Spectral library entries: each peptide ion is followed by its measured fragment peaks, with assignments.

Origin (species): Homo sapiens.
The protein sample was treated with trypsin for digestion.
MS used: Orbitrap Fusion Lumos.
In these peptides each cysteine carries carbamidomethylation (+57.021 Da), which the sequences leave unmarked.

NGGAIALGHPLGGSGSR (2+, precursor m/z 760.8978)
[129.102,31]
[136.075,10]
[147.113,12]
[169.097,13]
[169.134,9]
[172.071,10] = b2
[175.119,44] = y1
[178.219,9]
[197.130,9]
[226.118,16]
[229.094,26] = b3
[242.150,8] = int(GAI)
[274.188,15]
[281.072,8]
[288.204,11]
[300.131,43] = b4
[363.206,9]
[467.224,18] = b6-NH3
[587.308,9]
[711.380,31]
[730.390,100] = y8
[791.427,9] = b9
[800.435,10]
[806.408,12]
[806.909,14]
[808.420,11]
[863.435,11]
[863.932,15]
[867.445,25] = y9
[882.495,19]
[913.464,9]
[924.472,64] = y10
[970.003,14]
[970.498,20]
[995.574,12]
[1037.556,33] = y11
[1108.590,56] = y12
[1221.678,10] = y13
[1324.694,28]
[1421.748,11]
Confidence in the match: secure, 99%

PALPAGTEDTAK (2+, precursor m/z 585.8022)
[110.071,6]
[129.102,5] = y1-H2O
[130.086,3] = y1-NH3
[141.102,27] = a2
[147.113,6] = y1
[155.093,2]
[169.097,87] = b2
[175.119,8]
[185.165,7]
[213.160,5]
[266.123,2]
[282.181,26] = b3
[319.197,5] = y3
[434.224,4] = y4
[445.218,19] = y9++
[480.253,3]
[501.759,6] = y10++
[536.799,2]
[551.258,2]
[563.271,3] = y5
[568.306,4]
[571.237,8] = int(PAGTED)
[650.329,2]
[654.272,2]
[661.327,2]
[664.316,2] = y6
[672.280,2]
[721.338,14] = y7
[725.311,3]
[743.320,4]
[761.331,3]
[792.371,13] = y8
[860.426,7]
[871.419,6] = y9-H2O
[889.426,100] = y9
[906.450,4]
[959.495,7]
[1002.511,11] = y10
[1034.519,2]
[1073.552,7] = y11
Confidence in the match: secure, 99%